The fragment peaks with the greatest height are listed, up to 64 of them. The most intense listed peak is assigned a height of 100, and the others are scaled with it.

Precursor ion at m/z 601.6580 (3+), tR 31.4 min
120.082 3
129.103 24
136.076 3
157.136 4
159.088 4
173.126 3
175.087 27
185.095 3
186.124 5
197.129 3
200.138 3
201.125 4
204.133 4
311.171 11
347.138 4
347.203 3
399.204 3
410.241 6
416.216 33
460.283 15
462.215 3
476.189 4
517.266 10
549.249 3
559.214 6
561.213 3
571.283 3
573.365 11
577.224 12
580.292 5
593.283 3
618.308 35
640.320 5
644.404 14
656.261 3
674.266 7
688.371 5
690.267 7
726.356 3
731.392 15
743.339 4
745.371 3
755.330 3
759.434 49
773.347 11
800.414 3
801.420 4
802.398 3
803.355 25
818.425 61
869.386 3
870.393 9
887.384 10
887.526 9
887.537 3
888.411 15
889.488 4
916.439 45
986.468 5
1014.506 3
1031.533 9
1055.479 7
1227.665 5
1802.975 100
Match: DSSRDELIKDALIATR
Certainty: 99%
Calculated monoisotopic mass: 1801.9534 Da
Precursor mass error: -0.7 ppm
Cleavages seen: 8 of 15
From protein: Proteasome subunit alpha type (E6C27_scaffold82G005560, A0A5A7VC66)
Protein positions: 181-196
Precursor neutral mass: 1801.952 Da
Annotated peaks: y3 at 347.203, y4 at 460.283, y5 at 573.365, y6 at 644.404, y7 at 759.434, y8 at 887.526, b6 at 690.267, b7 at 803.355, b8 at 916.439, b10^2+ at 580.292, b10-18^2+ at 571.283

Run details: The biological source of the sample is Cucumis melo var. momordica. Sample conditions: material: phloem sap extracellular vesicles. The digesting enzyme was trypsin. These spectra were measured on TripleTOF 5600.